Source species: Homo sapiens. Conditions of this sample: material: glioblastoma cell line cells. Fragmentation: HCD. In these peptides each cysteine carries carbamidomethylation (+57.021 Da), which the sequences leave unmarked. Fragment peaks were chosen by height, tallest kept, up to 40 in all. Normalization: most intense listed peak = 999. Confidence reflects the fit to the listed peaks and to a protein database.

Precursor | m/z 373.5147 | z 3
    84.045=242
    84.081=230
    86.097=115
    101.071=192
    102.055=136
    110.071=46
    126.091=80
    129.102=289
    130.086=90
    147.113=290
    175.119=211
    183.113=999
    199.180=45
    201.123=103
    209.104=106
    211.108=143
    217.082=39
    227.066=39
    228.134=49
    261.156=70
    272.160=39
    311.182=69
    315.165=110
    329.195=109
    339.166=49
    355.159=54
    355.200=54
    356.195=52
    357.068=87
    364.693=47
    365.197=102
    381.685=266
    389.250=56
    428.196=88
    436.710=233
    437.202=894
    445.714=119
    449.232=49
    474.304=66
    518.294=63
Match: EVQDEEKNK
Conf.: near certain
Modifications: none | Elemental formula: C45H75N13O20 | Monoisotopic mass: 1117.5251 Da | Intensity explained: 59% | Taxon: Homo sapiens | Order not shown by the fragments: E1-V2, D4-E5
Fragment annotation:
- immonium E-H2O, 84.045
- immonium K-NH3, 84.081
- immonium Q, 101.071
- a1, 102.055
- y1-H2O, 129.102
- y1-NH3, 130.086
- y1, 147.113
- a2, 201.123
- b2-H2O, 211.108
- internal-VQ, 228.134
- y2, 261.156
- y5-H2O++, 315.165
- b3-H2O, 339.166
- y6++, 381.685
- y3, 389.250
- y7-H2O++, 436.710
- y7-NH3++, 437.202
- y7++, 445.714
- y4, 518.294